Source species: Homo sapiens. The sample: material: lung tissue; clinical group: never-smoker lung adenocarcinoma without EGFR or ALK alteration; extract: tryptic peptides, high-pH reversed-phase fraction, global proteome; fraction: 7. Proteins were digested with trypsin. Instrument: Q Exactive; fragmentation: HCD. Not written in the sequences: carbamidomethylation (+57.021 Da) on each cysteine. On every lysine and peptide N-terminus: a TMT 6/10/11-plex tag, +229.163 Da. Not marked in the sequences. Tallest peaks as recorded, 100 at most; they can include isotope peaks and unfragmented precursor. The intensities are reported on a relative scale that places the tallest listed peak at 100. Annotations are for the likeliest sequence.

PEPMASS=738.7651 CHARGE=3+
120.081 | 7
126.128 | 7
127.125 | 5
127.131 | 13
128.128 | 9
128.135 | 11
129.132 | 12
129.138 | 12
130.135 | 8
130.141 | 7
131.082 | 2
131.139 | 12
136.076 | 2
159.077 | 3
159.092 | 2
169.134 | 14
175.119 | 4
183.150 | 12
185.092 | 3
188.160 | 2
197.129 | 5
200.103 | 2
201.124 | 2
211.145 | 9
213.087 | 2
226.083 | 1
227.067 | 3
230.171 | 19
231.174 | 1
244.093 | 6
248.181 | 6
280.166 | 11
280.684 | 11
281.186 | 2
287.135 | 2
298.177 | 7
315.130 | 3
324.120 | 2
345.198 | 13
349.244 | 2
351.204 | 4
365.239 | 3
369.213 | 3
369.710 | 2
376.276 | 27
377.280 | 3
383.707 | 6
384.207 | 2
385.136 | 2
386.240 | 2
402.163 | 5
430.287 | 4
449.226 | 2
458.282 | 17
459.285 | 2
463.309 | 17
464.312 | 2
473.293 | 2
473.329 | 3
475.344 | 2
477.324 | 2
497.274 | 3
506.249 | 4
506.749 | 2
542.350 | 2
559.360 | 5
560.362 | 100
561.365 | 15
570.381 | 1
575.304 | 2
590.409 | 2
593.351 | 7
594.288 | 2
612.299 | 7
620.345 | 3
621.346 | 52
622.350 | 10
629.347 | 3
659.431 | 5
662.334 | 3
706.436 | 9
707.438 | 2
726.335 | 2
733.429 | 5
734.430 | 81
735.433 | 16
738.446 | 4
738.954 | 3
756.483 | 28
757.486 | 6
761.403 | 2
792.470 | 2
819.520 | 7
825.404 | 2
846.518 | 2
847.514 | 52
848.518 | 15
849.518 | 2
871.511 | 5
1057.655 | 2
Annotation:
reporter: 126.13
reporter: 127.13
reporter: 127.13
reporter: 128.13
reporter: 128.14
reporter: 129.13
reporter: 129.14
reporter: 130.14
reporter: 130.14
internal SA-CO: 131.08
reporter: 131.14
immonium Y: 136.08
internal SA: 159.08
internal PV-CO: 169.13
internal IP-CO: 183.15
internal PS: 185.09
internal PV: 197.13
internal AQ: 200.10
internal LS: 201.12
internal IP: 211.15
internal DP: 213.09
intact tag: 230.17
intact tag iso1: 231.17
internal QD: 244.09
internal PLS-H2O: 280.17
y3²⁺: 280.68
y3²⁺ iso1: 281.19
internal SAQ: 287.14
internal PLS: 298.18
internal AQD: 315.13
b1: 345.20
internal PLSA: 369.21
y1: 376.28
y1 iso1: 377.28
internal SAQD: 402.16
a2: 430.29
b2: 458.28
b2 iso1: 459.29
y2: 463.31
y2 iso1: 464.31
internal PLSAQ: 497.27
y3-H2O: 542.35
y3: 560.36
y3 iso1: 561.37
a3: 593.35
internal PLSAQD: 612.30
b3: 621.35
b3 iso1: 622.35
y4: 659.43
a4: 706.44
a4 iso1: 707.44
b4: 734.43
b4 iso1: 735.43
y5: 756.48
y5 iso1: 757.49
a5: 819.52
b5: 847.51
b5 iso1: 848.52
b5 iso2: 849.52
y6: 871.51
b7: 1057.66
Possible peptides: {"DLYLIPLSAQDPVPSK": "99%"}
Modified residues: only the fixed ones
Molecular formula: C97[13C]8H170N20[15N]2O29
Mass error: +1.0 ppm
Share of listed intensity explained: 87%
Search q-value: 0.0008
Protein: Death-inducer obliterator 1 (DIDO1, Q9BTC0)
Protein positions: 1158-1173
Species: Homo sapiens
Measured neutral mass: 2213.273 Da
Order not shown by the fragments: P6-L7, S8-Q10